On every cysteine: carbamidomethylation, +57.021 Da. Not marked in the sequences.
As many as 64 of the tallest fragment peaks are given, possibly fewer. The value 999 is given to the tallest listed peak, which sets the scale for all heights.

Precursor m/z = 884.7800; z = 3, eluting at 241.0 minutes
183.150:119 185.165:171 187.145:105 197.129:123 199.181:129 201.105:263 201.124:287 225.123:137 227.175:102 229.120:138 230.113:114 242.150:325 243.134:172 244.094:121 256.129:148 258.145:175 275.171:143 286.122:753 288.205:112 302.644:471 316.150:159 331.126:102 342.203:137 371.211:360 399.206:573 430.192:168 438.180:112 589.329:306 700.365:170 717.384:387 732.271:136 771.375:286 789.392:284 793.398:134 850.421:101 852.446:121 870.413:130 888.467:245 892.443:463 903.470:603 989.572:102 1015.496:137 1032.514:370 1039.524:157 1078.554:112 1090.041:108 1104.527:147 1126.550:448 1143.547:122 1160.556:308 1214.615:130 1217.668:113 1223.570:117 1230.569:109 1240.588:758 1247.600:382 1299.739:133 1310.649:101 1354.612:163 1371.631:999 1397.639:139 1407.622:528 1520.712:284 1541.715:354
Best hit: SSSSVVELVMLLCSQEWQNSIQK
Confidence: very strong
Modified residues: only the fixed ones
Elemental formula: C113H186N30O39S2
Theoretical neutral mass: 2651.2935 Da
Bonds covered: 11 of 22
Protein: Lipopolysaccharide-responsive and beige-like anchor protein (LRBA, P50851)
Taxon: Homo sapiens
Order taken from the database: S1-L8, M10-L11, N19-I21, Q22-K23
Peak annotations:
mz,ion
275.171,y2
589.329,y5
717.384,y6
903.470,y7
1032.514,y8
1160.556,y9
1247.600,y10
1407.622,y11
1520.712,y12
789.392,b8
888.467,b9
258.145,y2-17
700.365,y6-17
1015.496,y8-17
1143.547,y9-17
1230.569,y10-17
244.094,b3-18
331.126,b4-18
430.192,b5-18
771.375,b8-18
342.203,internal VEL

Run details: Species: Homo sapiens. Experimental condition: strain: OVISE; material: cultured cells; genotype: ARID1A mutant with tet-inducible wild-type ARID1A; treatment: doxycycline (ARID1A induction); dose: 1 µg/ml; time: 96 h; medium: RPMI 1640 with 10% fetal calf serum. Protease used: trypsin. Fragmentation technique: HCD.